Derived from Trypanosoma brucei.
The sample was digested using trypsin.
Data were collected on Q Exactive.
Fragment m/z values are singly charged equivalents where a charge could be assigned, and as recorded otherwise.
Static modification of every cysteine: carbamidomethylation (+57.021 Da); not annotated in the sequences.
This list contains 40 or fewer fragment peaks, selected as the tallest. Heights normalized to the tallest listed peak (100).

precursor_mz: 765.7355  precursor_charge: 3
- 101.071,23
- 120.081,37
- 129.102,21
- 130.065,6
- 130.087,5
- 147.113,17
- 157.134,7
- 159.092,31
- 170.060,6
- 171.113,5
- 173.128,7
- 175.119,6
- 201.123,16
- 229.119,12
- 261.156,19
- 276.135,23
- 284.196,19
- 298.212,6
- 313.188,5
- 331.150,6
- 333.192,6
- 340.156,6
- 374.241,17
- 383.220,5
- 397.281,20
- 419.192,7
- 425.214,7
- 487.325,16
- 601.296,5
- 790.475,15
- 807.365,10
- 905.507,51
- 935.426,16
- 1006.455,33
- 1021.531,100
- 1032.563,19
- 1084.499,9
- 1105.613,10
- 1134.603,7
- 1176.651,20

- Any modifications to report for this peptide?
  Yes, record deamidation on N15.

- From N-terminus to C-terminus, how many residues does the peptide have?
  It has 22 residues.

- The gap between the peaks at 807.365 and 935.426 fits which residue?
  The step is 128.061; glutamine (Q) has residue mass 128.059 and matches it.

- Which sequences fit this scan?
  FQSASSAQQAIASLN(+0.98)GFVILNK
Assignment confidence: 0.99

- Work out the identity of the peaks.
  101.071  imm Q
120.081  imm F
129.102  y1-H2O
130.087  y1-NH3
147.113  y1
173.128  internal SL-CO
201.123  internal SL
229.119  internal LN(+0.98)
261.156  y2
276.135  b2
313.188  internal QAI
374.241  y3
419.192  internal N(+0.98)GFV
487.325  y4
790.475  y7
807.365  b8
905.507  y8
935.426  b9
1006.455  b10
1105.613  y10
1176.651  y11

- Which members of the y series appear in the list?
  y1, y2, y3, y4, y7, y8, y10 and y11.

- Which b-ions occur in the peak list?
  b2, b8, b9 and b10.